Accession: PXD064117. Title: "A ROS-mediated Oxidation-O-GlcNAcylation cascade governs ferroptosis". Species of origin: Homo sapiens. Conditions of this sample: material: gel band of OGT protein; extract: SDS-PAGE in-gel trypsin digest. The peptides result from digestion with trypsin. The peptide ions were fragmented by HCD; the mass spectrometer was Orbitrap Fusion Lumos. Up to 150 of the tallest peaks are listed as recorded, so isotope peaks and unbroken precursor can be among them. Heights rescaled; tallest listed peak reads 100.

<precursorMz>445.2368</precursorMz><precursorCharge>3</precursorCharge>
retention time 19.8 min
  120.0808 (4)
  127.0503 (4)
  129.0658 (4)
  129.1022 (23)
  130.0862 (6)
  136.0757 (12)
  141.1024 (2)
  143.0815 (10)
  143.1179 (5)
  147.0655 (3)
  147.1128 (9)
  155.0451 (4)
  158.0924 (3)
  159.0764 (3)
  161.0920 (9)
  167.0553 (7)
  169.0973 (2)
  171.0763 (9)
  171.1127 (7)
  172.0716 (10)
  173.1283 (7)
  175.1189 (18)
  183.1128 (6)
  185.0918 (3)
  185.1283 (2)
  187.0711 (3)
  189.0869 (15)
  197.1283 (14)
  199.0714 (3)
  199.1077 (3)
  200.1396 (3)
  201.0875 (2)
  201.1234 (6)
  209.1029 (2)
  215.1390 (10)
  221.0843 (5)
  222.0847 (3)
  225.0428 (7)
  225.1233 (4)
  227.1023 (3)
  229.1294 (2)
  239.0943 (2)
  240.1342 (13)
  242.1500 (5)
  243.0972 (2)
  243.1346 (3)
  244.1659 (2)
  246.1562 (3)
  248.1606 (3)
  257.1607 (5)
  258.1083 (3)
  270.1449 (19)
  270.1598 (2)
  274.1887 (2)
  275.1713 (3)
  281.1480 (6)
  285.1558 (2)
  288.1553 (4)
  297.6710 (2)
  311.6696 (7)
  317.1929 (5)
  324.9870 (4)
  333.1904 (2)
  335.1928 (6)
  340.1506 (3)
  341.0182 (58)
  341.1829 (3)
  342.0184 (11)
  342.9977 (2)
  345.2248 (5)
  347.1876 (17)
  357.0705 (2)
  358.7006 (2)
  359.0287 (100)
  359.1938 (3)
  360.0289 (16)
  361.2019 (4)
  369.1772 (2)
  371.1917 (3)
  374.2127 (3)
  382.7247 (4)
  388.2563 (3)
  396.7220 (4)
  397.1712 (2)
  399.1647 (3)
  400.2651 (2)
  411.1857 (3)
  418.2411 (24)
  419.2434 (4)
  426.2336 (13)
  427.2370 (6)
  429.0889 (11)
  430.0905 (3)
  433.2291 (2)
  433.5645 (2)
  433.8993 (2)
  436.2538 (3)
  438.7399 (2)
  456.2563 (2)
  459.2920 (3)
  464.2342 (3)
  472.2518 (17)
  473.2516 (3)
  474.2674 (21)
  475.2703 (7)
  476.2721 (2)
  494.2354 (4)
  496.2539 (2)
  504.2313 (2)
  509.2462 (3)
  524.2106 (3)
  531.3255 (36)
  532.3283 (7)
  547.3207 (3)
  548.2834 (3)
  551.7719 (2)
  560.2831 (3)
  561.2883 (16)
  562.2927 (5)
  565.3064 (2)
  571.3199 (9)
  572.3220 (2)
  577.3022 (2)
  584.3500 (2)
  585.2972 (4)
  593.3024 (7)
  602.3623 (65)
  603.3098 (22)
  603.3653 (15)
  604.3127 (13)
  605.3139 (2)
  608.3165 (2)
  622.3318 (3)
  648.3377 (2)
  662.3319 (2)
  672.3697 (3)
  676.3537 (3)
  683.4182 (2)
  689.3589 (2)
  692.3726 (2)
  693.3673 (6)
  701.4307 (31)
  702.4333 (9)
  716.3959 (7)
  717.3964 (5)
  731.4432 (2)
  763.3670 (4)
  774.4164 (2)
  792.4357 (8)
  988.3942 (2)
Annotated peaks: y1-H2O 129.1022 | y1-NH3 130.0862 | y1 147.1128 | y2 248.1606 | y5 2+ 281.1480 | y3 335.1928 | y4 464.2342 | b4 472.2518 | b4 iso1 473.2516 | y5 561.2883 | y5 iso1 562.2927 | b5 571.3199 | b5 iso1 572.3220 | b11-H2O 2+ 585.2972 | y6 662.3319 | b6 672.3697
Call: SRLDVTTPESTK (strong)
Formula: C55H96N16O22
Theoretical neutral mass: 1332.6885 Da
Matched intensity: 11%
Neutral mass: 1332.689 Da
Order taken from the database: S1-D4
Likely also present: STVALTAAR, 2+, precursor 445.26. Ions: y1 175.1189 | b2 189.0869 | y2 246.1562 | b3 288.1553 | y3 317.1929 | b4 359.1938 | y4 418.2411 | y5 531.3255 | y6 602.3623 | y7 701.4307